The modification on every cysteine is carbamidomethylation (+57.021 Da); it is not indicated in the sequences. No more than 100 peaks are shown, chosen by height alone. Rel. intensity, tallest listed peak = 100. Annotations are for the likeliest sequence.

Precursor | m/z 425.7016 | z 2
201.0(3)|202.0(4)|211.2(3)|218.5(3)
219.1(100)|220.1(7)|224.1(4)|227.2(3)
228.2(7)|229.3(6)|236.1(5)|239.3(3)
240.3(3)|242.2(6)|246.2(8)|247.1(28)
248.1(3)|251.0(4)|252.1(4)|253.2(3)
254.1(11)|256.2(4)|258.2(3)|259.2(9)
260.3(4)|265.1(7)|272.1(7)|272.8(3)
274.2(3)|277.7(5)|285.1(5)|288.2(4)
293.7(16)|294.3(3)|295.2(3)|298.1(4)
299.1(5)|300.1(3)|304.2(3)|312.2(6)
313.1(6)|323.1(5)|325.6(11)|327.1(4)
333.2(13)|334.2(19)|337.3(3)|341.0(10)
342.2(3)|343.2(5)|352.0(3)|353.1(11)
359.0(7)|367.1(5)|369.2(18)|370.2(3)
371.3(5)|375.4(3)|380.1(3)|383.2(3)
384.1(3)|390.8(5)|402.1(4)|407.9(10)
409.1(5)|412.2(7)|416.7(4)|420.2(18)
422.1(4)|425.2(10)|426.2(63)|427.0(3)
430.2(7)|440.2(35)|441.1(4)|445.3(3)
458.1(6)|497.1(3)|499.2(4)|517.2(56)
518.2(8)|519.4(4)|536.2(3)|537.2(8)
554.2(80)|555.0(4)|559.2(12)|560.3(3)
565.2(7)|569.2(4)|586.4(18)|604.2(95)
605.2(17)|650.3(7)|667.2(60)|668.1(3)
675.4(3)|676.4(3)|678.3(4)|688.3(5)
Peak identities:
y2 +VK: 246.2
y3 +S: 333.2
y4 +S: 420.2
y5 +P: 517.2
y5^2+: 259.2
y6 +S: 604.2
b2 +DM: 247.1
b3 +S: 334.2
a2: 219.1
Ranked matches:
1. DMSPSSVK [0.99]
Modifications: none | Monoisotopic mass: 849.3902 Da | Matched intensity: 33% | Backbone bonds with an ion: 5 of 7

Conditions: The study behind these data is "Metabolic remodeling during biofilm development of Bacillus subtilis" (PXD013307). Sample organism: Bacillus subtilis subsp. subtilis NCIB 3610 = ATCC 6051 = DSM 10. The sample: strain: NCIB 3610; material: pellicle biofilm cells; time: 32 h. enzyme=trypsin. The fragments were produced by HCD. Expect fragment mass errors of up to 0.5 m/z.